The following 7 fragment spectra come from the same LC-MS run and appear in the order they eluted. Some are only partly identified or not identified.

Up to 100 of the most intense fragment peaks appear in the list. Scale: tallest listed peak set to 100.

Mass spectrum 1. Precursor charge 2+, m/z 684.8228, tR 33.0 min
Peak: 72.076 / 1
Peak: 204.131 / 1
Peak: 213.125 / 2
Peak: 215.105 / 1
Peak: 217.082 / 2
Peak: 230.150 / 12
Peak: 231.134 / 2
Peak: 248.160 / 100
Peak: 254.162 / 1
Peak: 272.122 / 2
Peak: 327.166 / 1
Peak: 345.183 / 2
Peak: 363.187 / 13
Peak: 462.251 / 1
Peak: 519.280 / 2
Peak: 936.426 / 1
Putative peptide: RPC[+57.0215]FSAMGVDTK
Confidence: highly likely
Modifications: carbamidomethylation on C3
Calculated mass: 1367.6326 Da
Precursor neutral mass: 1367.631 Da
Ion assignments: 248.16 y2 | 363.19 y3 | 462.25 y4 | 519.28 y5 | 254.16 b2 | 230.15 y2-H2O | 231.13 y2-NH3 | 345.18 y3-H2O | 217.08 internal-DT | 272.12 internal-GVD

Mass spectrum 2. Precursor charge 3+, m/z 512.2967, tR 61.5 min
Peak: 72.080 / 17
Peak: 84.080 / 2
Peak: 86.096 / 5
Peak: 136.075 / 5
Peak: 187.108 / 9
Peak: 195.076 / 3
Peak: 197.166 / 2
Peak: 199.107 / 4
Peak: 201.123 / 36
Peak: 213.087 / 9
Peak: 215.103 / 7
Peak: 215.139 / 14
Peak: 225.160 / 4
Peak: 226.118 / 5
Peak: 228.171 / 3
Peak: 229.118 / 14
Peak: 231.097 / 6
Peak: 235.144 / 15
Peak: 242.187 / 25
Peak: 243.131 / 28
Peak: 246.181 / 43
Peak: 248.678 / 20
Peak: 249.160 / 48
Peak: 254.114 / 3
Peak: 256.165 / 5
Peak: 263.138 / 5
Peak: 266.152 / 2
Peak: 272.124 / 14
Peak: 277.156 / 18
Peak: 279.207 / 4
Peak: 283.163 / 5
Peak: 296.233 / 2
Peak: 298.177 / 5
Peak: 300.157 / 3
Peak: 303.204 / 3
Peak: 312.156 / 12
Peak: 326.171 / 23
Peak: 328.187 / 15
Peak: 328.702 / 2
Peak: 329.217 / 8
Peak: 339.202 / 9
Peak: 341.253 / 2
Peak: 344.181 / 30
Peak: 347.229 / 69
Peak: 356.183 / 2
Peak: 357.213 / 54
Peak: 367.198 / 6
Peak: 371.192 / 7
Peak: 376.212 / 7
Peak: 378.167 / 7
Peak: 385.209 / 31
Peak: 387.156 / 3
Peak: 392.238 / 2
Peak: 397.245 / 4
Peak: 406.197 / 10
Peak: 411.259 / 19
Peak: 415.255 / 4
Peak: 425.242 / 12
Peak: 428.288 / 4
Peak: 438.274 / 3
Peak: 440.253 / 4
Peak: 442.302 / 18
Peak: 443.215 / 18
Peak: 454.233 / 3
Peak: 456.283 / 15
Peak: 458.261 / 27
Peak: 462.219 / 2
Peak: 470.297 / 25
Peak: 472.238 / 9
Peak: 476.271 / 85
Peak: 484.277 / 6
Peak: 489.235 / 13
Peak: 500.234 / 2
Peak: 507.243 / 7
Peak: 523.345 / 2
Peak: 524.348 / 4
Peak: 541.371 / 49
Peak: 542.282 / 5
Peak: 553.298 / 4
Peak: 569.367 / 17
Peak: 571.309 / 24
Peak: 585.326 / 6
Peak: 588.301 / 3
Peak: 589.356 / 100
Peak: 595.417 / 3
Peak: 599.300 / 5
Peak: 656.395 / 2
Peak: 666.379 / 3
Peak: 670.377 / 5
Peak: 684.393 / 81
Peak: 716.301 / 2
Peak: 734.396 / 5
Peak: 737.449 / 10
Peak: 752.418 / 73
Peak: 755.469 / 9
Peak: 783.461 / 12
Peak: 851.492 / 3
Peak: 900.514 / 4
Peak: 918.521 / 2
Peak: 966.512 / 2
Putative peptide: LKDLVDVYLETVK
Confidence: almost certain
Modifications: none
Calculated mass: 1533.8654 Da
Precursor neutral mass: 1533.868 Da
Ion assignments: 246.18 y2 | 347.23 y3 | 476.27 y4 | 589.36 y5 | 752.42 y6 | 851.49 y7 | 966.51 y8 | 242.19 b2 | 357.21 b3 | 470.30 b4 | 569.37 b5 | 684.39 b6 | 783.46 b7 | 392.24 b7^2 | 228.17 y2-H2O | 458.26 y4-H2O | 225.16 b2-NH3 | 339.20 b3-H2O | 666.38 b6-H2O | 329.22 a3 | 442.30 a4 | 541.37 a5 | 656.40 a6 | 755.47 a7 | 187.11 internal-VD-CO | 201.12 internal-TV | 213.09 internal-ET-H2O | 215.10 internal-VD | 229.12 internal-DL | 231.10 internal-ET | 235.14 internal-VY-CO | 249.16 internal-YL-CO | 263.14 internal-VY | 277.16 internal-YL | 326.17 internal-LET-H2O | 328.19 internal-DLV | 344.18 internal-LET | 378.17 internal-DVY | 406.20 internal-YLE | 443.22 internal-DLVD | 456.28 internal-KDLV | 507.24 internal-YLET | 72.08 immonium V | 84.08 immonium K-NH3 | 86.10 immonium L/I | 136.08 immonium Y

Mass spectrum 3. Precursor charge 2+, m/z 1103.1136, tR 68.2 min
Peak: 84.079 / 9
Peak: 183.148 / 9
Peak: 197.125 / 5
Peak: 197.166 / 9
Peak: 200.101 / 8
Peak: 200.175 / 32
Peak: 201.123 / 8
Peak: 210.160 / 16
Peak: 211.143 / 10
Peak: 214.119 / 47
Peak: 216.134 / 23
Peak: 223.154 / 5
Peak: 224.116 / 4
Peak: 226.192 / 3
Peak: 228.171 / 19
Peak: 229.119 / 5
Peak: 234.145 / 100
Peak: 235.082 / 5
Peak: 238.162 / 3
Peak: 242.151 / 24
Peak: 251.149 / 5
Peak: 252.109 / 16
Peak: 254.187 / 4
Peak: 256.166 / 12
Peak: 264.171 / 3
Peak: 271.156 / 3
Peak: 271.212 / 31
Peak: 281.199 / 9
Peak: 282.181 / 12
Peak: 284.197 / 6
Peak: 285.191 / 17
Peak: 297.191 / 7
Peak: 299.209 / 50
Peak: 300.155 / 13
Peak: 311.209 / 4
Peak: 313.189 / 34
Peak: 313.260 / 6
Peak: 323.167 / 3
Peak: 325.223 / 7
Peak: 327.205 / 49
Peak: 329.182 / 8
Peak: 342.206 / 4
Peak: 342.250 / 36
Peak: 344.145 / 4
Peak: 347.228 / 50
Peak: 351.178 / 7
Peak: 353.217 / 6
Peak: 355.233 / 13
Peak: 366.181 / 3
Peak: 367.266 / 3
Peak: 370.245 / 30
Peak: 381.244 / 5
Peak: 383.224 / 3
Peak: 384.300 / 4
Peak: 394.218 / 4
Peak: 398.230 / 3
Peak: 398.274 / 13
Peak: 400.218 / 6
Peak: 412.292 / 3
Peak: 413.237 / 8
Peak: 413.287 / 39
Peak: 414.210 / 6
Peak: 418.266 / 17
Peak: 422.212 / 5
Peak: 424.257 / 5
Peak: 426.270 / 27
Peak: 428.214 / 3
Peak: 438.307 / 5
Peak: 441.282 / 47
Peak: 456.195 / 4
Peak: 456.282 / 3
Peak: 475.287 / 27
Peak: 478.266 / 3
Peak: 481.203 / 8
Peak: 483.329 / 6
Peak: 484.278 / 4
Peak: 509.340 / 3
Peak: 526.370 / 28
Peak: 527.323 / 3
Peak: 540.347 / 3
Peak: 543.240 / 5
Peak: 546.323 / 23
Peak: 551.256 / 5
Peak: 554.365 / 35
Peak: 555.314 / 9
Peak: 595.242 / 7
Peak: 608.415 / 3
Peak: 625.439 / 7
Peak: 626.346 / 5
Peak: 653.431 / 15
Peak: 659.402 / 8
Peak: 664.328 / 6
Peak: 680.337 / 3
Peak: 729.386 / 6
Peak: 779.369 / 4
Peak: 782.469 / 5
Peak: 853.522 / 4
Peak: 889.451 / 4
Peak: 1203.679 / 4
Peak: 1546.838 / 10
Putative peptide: KVAAALVEAVNHIDDIAGALSK
Confidence: almost certain
Modifications: none
Calculated mass: 2204.2165 Da
Precursor neutral mass: 2204.213 Da
Ion assignments: 234.15 y2 | 347.23 y3 | 418.27 y4 | 475.29 y5 | 546.32 y6 | 659.40 y7 | 889.45 y9 | 228.17 b2 | 299.21 b3 | 370.25 b4 | 441.28 b5 | 554.37 b6 | 653.43 b7 | 782.47 b8 | 853.52 b9 | 1203.68 b12 | 1546.84 b15 | 216.13 y2-H2O | 210.16 b2-H2O | 211.14 b2-NH3 | 281.20 b3-H2O | 282.18 b3-NH3 | 353.22 b4-NH3 | 424.26 b5-NH3 | 200.18 a2 | 271.21 a3 | 342.25 a4 | 413.29 a5 | 526.37 a6 | 625.44 a7 | 200.10 internal-AGA | 201.12 internal-LS | 214.12 internal-VN | 223.15 internal-HI-CO | 224.12 internal-NH-CO | 229.12 internal-VE | 242.15 internal-VAA | 251.15 internal-HI | 252.11 internal-NH | 256.17 internal-AAL | 284.20 internal-ALV | 300.16 internal-VEA | 313.19 internal-VAAA | 327.21 internal-AAAL | 329.18 internal-GALS | 344.15 internal-IDD | 351.18 internal-VNH | 355.23 internal-AALV | 413.24 internal-ALVE | 422.21 internal-AVNH | 481.20 internal-HIDD | 84.08 immonium K-NH3

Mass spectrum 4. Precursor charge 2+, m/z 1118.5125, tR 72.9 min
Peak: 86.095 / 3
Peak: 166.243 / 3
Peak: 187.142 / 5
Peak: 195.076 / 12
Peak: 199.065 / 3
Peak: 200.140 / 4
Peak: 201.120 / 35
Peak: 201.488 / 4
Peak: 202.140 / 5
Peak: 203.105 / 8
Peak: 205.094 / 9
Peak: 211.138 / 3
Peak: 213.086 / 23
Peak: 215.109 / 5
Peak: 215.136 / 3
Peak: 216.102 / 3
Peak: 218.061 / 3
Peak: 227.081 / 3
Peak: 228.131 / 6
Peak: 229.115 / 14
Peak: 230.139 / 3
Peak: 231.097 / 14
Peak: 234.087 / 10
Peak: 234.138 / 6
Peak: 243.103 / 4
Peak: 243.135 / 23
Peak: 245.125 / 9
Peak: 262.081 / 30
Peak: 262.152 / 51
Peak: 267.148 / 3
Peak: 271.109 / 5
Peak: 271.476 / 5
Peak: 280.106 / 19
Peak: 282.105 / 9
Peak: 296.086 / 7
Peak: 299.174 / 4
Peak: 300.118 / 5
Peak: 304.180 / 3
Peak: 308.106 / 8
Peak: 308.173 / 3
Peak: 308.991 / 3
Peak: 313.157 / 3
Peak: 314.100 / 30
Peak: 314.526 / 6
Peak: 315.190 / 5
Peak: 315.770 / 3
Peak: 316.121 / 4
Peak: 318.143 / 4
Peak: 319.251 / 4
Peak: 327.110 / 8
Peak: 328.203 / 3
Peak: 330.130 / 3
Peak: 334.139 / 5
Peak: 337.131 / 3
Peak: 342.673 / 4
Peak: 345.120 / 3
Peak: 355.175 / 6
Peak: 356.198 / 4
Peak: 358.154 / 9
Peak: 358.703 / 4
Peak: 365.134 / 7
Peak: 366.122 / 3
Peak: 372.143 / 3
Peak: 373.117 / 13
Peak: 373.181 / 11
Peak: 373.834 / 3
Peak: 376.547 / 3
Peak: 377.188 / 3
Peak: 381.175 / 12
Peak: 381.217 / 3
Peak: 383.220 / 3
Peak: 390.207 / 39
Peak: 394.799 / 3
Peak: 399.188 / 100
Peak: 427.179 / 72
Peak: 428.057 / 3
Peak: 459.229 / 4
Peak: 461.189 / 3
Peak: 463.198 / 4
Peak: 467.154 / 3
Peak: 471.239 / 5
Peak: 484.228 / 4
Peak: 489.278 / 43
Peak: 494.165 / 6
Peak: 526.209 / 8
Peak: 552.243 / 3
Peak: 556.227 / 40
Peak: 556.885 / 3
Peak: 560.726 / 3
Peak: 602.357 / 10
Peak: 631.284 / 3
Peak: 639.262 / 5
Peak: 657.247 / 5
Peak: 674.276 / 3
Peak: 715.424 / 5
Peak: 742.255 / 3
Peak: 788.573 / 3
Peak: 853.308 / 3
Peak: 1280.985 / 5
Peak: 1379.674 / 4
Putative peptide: [-17.0265]-QSDIETC[+57.0215]FGEEGANLIVQSR
Confidence: highly likely
Modifications: cyclisation to pyroglutamate on the N-terminus and carbamidomethylation on C7
Calculated mass: 2235.0114 Da
Precursor neutral mass: 2235.010 Da
Ion assignments: 262.15 y2 | 390.21 y3 | 489.28 y4 | 602.36 y5 | 314.10 b3 | 427.18 b4 | 556.23 b5 | 245.13 y2-NH3 | 373.18 y3-NH3 | 296.09 b3-H2O | 639.26 b6-H2O | 399.19 a4 | 299.17 internal-ANL | 334.14 internal-FGE | 86.10 immonium L/I

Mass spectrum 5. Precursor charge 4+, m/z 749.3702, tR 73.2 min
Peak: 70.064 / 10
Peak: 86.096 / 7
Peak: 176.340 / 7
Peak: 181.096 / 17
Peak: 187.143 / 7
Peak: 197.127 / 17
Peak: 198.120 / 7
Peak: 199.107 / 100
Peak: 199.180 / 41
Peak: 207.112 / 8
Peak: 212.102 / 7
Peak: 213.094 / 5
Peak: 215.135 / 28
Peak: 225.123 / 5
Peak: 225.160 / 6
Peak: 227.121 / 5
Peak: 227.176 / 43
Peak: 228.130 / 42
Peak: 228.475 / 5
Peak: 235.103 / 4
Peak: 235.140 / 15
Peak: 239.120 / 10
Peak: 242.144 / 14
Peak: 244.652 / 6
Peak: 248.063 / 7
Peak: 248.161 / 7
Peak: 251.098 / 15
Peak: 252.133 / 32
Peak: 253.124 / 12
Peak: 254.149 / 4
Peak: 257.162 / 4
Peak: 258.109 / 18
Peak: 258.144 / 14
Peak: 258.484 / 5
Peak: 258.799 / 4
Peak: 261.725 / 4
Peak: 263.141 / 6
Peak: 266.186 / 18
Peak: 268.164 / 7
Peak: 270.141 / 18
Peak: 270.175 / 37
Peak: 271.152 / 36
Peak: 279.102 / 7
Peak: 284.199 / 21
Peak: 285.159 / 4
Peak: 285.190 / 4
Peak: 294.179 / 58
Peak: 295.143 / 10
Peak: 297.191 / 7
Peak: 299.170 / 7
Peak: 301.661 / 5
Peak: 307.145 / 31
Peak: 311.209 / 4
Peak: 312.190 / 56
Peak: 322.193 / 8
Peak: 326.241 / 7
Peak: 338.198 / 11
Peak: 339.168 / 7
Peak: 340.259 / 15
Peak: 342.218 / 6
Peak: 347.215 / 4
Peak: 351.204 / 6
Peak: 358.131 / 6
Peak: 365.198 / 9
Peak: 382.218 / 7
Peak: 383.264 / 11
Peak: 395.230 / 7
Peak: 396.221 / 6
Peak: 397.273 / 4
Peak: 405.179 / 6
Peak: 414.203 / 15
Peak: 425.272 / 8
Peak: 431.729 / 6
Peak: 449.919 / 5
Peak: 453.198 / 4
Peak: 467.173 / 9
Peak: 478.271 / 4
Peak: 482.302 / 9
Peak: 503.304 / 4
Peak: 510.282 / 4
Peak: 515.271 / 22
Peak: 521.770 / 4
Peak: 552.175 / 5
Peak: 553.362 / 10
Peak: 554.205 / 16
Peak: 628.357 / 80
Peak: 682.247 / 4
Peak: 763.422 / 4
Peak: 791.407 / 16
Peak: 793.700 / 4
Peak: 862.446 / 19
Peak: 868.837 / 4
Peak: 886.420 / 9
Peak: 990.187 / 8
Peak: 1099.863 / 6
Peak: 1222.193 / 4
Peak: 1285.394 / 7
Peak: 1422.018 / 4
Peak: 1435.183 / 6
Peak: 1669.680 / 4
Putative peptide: RNPFLYAPTILGVAADYEHALQSC[+57.0215]C[+57.0215]K
Confidence: highly likely
Modifications: carbamidomethylation on C24 and carbamidomethylation on C25
Calculated mass: 2993.4528 Da
Precursor neutral mass: 2993.452 Da
Ion assignments: 307.15 y2 | 467.17 y3 | 554.21 y4 | 271.15 b2 | 515.27 b4 | 258.14 b4^2 | 628.36 b5 | 791.41 b6 | 396.22 b6^2 | 862.45 b7 | 431.73 b7^2 | 521.77 b9-H2O^2 | 763.42 a6 | 258.11 internal-AAD | 284.20 internal-ILG | 294.18 internal-PTI-H2O | 299.17 internal-GVAA | 312.19 internal-PTI | 383.26 internal-ILGV | 425.27 internal-PTIL | 70.06 immonium P | 86.10 immonium L/I

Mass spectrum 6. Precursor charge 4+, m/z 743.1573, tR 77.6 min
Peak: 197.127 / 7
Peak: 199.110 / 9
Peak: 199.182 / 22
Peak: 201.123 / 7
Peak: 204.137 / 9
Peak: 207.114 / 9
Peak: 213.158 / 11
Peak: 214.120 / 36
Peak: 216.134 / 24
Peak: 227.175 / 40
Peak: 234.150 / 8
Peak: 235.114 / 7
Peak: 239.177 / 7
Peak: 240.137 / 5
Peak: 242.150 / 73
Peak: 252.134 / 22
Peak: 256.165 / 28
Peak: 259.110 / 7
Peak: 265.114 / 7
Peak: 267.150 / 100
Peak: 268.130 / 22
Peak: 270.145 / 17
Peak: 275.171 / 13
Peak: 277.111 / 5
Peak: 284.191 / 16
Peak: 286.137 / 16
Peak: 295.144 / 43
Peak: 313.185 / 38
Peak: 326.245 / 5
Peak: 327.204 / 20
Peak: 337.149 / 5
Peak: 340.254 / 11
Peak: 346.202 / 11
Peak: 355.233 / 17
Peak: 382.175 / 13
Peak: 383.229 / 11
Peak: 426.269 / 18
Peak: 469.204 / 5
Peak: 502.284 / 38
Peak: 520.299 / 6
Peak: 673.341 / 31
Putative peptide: VAAALVEAVNHIDDIAGALSKLSDLHAQK
Confidence: about even
Precursor neutral mass: 2968.600 Da
Ion assignments: 275.17 y2 | 346.20 y3 | 520.30 y9^2 | 242.15 b3 | 313.19 b4 | 426.27 b5

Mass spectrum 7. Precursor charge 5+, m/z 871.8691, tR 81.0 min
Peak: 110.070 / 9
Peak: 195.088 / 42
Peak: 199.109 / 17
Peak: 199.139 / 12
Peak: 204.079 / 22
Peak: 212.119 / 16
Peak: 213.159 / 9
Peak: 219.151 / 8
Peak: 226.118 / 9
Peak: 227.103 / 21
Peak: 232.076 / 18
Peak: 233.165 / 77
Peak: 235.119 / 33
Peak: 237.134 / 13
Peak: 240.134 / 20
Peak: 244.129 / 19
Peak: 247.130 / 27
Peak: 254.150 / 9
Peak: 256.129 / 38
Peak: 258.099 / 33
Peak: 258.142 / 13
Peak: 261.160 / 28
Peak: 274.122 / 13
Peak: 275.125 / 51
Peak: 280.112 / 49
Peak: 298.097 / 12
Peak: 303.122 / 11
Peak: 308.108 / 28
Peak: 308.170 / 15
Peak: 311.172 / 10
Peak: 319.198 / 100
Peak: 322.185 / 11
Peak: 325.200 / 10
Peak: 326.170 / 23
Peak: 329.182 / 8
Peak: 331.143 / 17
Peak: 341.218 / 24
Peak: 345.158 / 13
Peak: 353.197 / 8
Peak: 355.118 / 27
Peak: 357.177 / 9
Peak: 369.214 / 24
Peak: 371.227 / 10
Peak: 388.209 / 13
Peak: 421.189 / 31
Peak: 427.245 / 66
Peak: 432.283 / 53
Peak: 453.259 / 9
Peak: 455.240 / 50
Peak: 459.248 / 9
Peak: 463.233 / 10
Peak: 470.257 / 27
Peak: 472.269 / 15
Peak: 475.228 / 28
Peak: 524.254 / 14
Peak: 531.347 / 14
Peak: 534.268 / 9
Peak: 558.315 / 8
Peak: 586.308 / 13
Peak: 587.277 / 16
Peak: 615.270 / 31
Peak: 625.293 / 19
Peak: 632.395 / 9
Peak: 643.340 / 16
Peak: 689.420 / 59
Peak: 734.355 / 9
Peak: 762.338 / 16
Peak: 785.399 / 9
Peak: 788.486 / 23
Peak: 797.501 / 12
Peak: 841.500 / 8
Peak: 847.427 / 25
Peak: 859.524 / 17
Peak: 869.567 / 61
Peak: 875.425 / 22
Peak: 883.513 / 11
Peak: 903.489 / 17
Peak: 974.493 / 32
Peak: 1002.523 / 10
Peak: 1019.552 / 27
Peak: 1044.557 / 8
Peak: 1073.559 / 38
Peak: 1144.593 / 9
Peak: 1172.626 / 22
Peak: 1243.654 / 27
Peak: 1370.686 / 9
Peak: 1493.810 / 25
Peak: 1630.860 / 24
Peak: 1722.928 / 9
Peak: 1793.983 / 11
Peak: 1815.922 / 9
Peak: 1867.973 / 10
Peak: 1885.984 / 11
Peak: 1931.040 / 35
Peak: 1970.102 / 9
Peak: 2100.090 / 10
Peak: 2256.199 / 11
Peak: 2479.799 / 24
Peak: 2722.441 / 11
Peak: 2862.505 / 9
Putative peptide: FLGHC[+57.0215]FLVVVAIHHPSALTPEVHASLDKFLC[+57.0215]AVGTVLTAK
Confidence: almost certain
Modifications: carbamidomethylation on C5 and carbamidomethylation on C31
Calculated mass: 4354.3123 Da
Precursor neutral mass: 4354.309 Da
Ion assignments: 319.20 y3 | 432.28 y4 | 531.35 y5 | 632.40 y6 | 689.42 y7 | 788.49 y8 | 859.52 y9 | 1019.55 y10 | 1722.93 y16 | 1793.98 y17 | 1931.04 y18 | 2256.20 y21 | 2862.51 y27 | 261.16 b2 | 455.24 b4 | 615.27 b5 | 762.34 b6 | 875.43 b7 | 974.49 b8 | 1073.56 b9 | 1172.63 b10 | 1243.65 b11 | 1493.81 b13 | 1630.86 b14 | 1885.98 b17 | 1002.52 y10-NH3 | 558.32 y11-NH3^2 | 1867.97 b17-H2O | 233.17 a2 | 427.25 a4 | 587.28 a5 | 847.43 a7 | 240.13 internal-VGT-H2O | 256.13 internal-PSA | 258.14 internal-VGT | 308.17 internal-LGH | 322.19 internal-AIH | 326.17 internal-PEV | 329.18 internal-AVGT | 331.14 internal-C[+57.0215]AV | 345.16 internal-LC[+57.0215]A | 355.12 internal-GHC[+57.0215] | 369.21 internal-PSAL | 371.23 internal-GTVL | 388.21 internal-IHH | 421.19 internal-C[+57.0215]FL | 459.25 internal-AIHH | 470.26 internal-PSALT | 534.27 internal-PEVHA | 110.07 immonium H

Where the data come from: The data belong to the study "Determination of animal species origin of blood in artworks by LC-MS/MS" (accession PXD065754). The sample: extract: tryptic peptide digest. The proteins underwent trypsin digestion. For these measurements the instrument was timsTOF HT.